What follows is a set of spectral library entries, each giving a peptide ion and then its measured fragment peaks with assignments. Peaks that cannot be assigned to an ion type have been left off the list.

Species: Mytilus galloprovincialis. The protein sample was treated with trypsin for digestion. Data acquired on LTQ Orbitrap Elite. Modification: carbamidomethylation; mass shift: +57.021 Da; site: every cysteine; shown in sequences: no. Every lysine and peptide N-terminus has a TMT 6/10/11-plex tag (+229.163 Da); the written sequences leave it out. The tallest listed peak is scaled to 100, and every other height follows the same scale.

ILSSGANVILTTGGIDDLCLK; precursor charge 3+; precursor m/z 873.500
230.171 : 32.6 tag ion
376.277 : 27.2 y1
489.364 : 11.4 y2
630.404 : 11.5 b4
649.393 : 16.6 y3
687.425 : 28.3 b5
758.463 : 33.9 b6
762.474 : 28.5 y4
971.571 : 100.0 b8
992.530 : 29.0 y6
1084.650 : 14.9 b9
Confidence: very strong

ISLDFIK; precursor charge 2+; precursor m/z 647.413
120.081 : 7.4 imm F
230.170 : 100.0 tag ion
315.259 : 29.4 a1
316.150 : 5.2 internal-SLD
343.254 : 22.8 b1
376.276 : 30.0 y1
402.291 : 4.2 a2
412.276 : 1.9 b2-18
430.286 : 16.2 b2
489.359 : 14.9 y2
515.372 : 4.1 a3
543.370 : 6.6 b3
636.427 : 37.4 y3
658.397 : 64.7 b4
751.455 : 14.1 y4
777.468 : 4.1 a5
805.466 : 29.0 b5
864.539 : 10.6 y5
890.554 : 4.0 a6
918.547 : 14.6 b6
951.572 : 32.7 y6
Confidence: very strong

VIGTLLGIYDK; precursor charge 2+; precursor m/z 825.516
230.170 : 100.0 tag ion
301.243 : 21.9 a1
329.238 : 30.0 b1
376.275 : 34.9 y1
442.320 : 11.9 b2
491.306 : 7.8 y2
499.342 : 7.0 b3
572.395 : 10.4 a4
600.390 : 22.1 b4
654.368 : 16.9 y3
713.471 : 22.9 b5
767.444 : 8.0 y4
883.576 : 16.8 b7
937.552 : 10.4 y6
1050.629 : 10.7 y7
1208.699 : 15.8 y9
Confidence: very strong